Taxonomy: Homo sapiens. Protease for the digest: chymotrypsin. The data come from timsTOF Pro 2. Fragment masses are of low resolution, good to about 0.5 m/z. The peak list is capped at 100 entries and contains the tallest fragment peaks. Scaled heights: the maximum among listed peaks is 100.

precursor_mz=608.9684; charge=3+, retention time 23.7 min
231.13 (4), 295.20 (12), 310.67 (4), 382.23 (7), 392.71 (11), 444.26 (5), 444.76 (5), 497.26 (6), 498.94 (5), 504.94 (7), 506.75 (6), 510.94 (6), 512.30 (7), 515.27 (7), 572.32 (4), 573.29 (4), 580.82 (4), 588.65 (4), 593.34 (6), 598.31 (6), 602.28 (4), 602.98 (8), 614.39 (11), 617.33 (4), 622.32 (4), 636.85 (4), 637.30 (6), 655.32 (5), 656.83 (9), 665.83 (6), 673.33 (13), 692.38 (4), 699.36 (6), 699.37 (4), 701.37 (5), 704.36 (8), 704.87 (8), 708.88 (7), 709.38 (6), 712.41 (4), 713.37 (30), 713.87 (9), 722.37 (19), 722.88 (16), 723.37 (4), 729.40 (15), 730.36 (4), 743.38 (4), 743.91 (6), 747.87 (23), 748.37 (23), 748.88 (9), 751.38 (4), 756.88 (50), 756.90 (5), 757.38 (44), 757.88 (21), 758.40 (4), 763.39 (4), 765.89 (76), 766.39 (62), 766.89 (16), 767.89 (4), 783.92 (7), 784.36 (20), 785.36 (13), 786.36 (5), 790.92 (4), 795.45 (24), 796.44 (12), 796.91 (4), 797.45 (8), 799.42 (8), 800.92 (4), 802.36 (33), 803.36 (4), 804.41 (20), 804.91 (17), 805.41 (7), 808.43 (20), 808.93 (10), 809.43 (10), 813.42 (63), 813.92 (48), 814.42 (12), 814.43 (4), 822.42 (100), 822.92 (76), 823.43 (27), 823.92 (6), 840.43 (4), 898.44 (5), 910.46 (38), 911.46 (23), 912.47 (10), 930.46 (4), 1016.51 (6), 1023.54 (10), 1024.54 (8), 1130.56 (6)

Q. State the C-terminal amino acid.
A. Tyrosine, symbol Y.

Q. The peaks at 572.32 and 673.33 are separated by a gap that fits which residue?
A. gap=101.01; residue=threonine (T); residue mass=101.05

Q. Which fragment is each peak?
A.
a2: 231.13
y2: 295.20
y3: 382.23
b4-H2O: 497.26
y9^2: 512.30
b4: 515.27
b5: 572.32
b11^2: 622.32
b6-H2O: 655.32
b12-H2O^2: 656.83
b12^2: 665.83
b6: 673.33
b13-H2O^2: 713.37
b13^2: 722.37
b14-H2O^2: 756.88
b14^2: 765.89
y14^2: 783.92
y7: 795.45
y7 isotope: 796.44
b7: 802.36
b7 isotope: 803.36
b15-H2O^2: 813.42
b15^2: 822.42
y8: 910.46
y8 isotope: 911.46
y9: 1023.54

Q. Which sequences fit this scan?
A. EEKQGTEIDGRSISLY (secure, 99%)

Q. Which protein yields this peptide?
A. Nucleolin (NCL, P19338), residues 447 to 462.

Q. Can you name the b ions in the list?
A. b4, b5, b6, b7, b11, b12, b13, b14 and b15.

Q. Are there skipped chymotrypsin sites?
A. The enzyme failed to cut after L15, giving a count of 1.